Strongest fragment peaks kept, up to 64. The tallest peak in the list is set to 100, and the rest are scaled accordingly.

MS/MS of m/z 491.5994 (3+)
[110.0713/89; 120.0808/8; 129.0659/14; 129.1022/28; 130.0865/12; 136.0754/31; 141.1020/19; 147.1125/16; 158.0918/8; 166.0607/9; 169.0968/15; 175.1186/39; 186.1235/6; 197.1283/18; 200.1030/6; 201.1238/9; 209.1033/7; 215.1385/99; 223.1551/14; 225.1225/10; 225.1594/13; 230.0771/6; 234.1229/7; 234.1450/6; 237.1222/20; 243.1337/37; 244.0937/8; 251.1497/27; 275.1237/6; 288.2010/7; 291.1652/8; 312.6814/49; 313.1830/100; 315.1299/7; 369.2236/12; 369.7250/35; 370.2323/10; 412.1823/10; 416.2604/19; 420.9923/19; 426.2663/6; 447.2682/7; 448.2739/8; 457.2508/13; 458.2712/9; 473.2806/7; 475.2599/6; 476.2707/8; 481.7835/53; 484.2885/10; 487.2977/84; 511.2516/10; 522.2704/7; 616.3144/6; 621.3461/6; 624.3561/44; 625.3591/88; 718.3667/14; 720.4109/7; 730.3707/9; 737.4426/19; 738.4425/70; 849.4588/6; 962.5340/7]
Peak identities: 147.1125 [y(1) +K]; 234.1450 [y(2) +S]; 484.2885 [y(4) +HL]; 621.3461 [y(5) +H]; 720.4109 [y(6) +V]; 849.4588 [y(7) +E]; 962.5340 [y(8) +L]; 169.0968 [b(2) +PA]; 412.1823 [b(4) +EN]; 511.2516 [b(5) +V]; 129.1022 [y(1)-H2O]; 130.0865 [y(1)-NH3]; 141.1020 [a(2)]; 110.0713 [imm. H]
Proposed sequence: PAENVLEVHHLSK [0.99]
Modified residues: none | Molecular formula: C65H105N19O20 | Mass error: -1.3 ppm | Share of listed intensity explained: 18% | Cleavages seen: 9 of 12 | Precursor neutral mass: 1471.776 Da

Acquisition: The proteins were cleaved with trypsin. The peptide ions were fragmented by HCD; the mass spectrometer was Q Exactive.